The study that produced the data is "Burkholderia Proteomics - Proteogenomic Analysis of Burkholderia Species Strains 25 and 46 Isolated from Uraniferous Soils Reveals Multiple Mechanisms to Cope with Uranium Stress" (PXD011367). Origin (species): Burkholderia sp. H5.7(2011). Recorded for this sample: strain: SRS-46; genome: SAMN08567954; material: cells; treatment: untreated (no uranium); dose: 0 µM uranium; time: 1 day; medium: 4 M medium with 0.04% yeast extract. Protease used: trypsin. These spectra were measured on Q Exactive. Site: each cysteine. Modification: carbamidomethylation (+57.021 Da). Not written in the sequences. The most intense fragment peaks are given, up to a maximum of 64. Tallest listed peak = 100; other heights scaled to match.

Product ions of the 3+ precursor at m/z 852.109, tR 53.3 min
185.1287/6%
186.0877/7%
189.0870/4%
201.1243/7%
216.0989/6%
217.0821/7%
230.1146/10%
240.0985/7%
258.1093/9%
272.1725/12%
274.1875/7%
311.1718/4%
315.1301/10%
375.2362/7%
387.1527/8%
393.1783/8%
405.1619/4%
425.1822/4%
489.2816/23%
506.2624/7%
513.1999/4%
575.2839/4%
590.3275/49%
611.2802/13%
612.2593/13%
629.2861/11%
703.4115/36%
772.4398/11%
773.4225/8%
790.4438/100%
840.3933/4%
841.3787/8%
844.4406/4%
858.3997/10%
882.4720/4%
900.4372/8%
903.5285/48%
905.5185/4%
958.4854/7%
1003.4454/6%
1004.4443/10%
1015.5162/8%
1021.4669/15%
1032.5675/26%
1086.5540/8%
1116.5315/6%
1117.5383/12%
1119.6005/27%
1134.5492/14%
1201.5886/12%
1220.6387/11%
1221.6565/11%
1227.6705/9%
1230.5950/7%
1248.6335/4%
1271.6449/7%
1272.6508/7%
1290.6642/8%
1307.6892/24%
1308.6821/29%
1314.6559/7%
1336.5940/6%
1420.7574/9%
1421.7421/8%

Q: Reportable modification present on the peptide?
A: The answer is no.

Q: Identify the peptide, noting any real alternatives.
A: GGAENTVTQYLISTSEISLTNTVR
Match probability: 99%
Other contenders: n/a

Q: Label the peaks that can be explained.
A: 790.4438: y7; 590.3275: y5; 903.5285: y8; 703.4115: y6; 1308.6821: y12 M+1; 1119.6005: y10; 1032.5675: y9; 1307.6892: y12; 489.2816: y4; 1021.4669: b10; 1134.5492: b11; 611.2802: b7-H2O; 612.2593: b7-NH3; 772.4398: y7-H2O; 629.2861: b7; 1220.6387: y11; 230.1146: int. TQ; 315.1301: b4; 858.3997: b9; 1004.4443: b10-NH3; 1420.7574: y13; 258.1093: int. GAE; 1290.6642: y12-NH3; 841.3787: b9-NH3; 773.4225: y7-NH3; 393.1783: int. TQY; 201.1243: int. TV; 274.1875: y2; 506.2624: int. TQYL; 1230.5950: b12-NH3; 375.2362: y3; 217.0821: int. SE; 186.0877: b3; 240.0985: int. GAE-H2O; 1003.4454: b10-H2O; 216.0989: int. NT; 1116.5315: b11-H2O; 840.3933: b9-H2O; 189.0870: int. ST; 513.1999: b6-NH3; 405.1619: int. STSE

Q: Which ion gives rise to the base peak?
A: That's y7 at m/z 790.4438, in other words the last 7 residues (SLTNTVR), charge 1+.

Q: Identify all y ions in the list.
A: y2, y3, y4, y5, y6, y7, y8, y9, y10, y11, y12 and y13.

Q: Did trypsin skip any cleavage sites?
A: No.